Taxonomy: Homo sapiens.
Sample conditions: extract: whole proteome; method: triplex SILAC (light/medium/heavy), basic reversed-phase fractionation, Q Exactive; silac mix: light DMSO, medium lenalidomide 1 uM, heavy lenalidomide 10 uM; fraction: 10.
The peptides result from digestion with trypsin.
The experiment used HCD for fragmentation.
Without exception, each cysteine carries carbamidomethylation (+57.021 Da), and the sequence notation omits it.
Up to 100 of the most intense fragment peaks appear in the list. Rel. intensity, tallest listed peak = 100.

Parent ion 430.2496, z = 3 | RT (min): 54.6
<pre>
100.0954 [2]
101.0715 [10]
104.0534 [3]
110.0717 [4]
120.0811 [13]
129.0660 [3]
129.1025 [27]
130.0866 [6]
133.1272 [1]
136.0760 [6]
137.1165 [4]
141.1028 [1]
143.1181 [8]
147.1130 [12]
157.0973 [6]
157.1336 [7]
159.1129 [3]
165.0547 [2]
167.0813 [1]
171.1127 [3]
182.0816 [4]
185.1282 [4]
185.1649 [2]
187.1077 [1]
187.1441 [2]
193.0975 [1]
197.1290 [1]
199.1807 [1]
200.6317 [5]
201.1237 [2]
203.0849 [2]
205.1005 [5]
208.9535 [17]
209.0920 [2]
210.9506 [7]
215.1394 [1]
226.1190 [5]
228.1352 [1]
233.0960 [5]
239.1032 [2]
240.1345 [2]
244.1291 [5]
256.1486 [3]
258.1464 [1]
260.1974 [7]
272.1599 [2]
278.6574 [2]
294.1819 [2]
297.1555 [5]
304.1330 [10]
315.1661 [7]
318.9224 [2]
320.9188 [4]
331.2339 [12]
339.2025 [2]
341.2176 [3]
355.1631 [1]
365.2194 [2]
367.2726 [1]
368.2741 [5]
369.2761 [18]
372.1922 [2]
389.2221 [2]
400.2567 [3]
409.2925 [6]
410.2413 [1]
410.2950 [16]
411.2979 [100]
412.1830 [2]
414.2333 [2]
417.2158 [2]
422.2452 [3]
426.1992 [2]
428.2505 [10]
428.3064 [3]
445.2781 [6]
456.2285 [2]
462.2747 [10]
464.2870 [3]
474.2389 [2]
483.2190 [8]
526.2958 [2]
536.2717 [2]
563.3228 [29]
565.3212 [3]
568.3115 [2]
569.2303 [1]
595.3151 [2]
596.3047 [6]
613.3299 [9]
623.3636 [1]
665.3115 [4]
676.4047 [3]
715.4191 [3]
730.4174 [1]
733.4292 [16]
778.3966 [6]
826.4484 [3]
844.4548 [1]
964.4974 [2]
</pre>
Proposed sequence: DKAIQGLTMALK
Confidence: confident, 99%
Calculated monoisotopic mass: 1287.7221 Da | Error: +3.8 ppm | Explained intensity: 37% | Bond coverage: 10 of 11 | Organism: Homo sapiens | Measured neutral mass: 1287.727 Da | Order taken from the database: D1-K2
Peaks accounted for: 101.0715 (imm. Q), 104.0534 (imm. M), 129.1025 (y1-18), 130.0866 (y1-17), 147.1130 (y1), 226.1190 (b2-18), 244.1291 (b2), 260.1974 (y2), 272.1599 (internal GLT), 278.6574 (b5(2+)), 297.1555 (b3-18), 304.1330 (internal TMA), 315.1661 (b3), 331.2339 (y3), 400.2567 (a4), 410.2413 (b4-18), 414.2333 (b8(2+)), 417.2158 (internal LTMA), 422.2452 (y8-18(2+)), 428.2505 (b4), 462.2747 (y4), 563.3228 (y5), 595.3151 (b6-18), 596.3047 (b6-17), 613.3299 (b6), 676.4047 (y6), 715.4191 (y7-18), 733.4292 (y7), 844.4548 (y8-17)